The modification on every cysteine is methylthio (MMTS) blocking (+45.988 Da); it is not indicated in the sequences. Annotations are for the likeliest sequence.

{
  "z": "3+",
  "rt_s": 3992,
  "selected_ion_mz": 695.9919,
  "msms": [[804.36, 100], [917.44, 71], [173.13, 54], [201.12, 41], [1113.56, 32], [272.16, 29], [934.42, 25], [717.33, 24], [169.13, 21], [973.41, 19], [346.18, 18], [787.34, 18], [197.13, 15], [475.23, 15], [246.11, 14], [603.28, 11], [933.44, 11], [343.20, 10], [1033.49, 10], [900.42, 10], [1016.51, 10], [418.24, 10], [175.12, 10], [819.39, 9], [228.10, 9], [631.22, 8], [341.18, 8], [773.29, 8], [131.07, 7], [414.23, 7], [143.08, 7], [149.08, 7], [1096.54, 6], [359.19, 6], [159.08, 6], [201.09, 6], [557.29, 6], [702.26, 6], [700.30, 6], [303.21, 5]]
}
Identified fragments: int. AA at 143.08; int. PV-CO at 169.13; a2 at 173.13; y1 at 175.12; int. PV at 197.13; int. AE at 201.09; b2 at 201.12; b3 at 272.16; b4 at 343.20; y3 at 346.18; b5 at 414.23; y4 at 475.23; y10++ at 557.29; y5 at 603.28; y6-NH3 at 700.30; y6 at 717.33; y7 at 804.36; y8-NH3 at 900.42; y8 at 917.44; y18-H2O++ at 934.42; b10 at 973.41; y9 at 1016.51; y10-NH3 at 1096.54; y10 at 1113.56
Proposed peptide: SLAAAEEDADPVISNQEGNR
ID confidence: 0.99
Also possible: none in contention
Modified residues: none
Chemical formula: C84H136N26O36
Calculated monoisotopic mass: 2084.9611 Da
Share of listed intensity explained: 79%
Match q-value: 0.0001
Order not shown by the fragments: S1-L2, E6-D10, G18-N19

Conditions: The sample was prepared from Marchantia polymorpha. The proteins were cleaved with trypsin. Acquisition details: instrument Orbitrap Exploris 480, fragmentation HCD.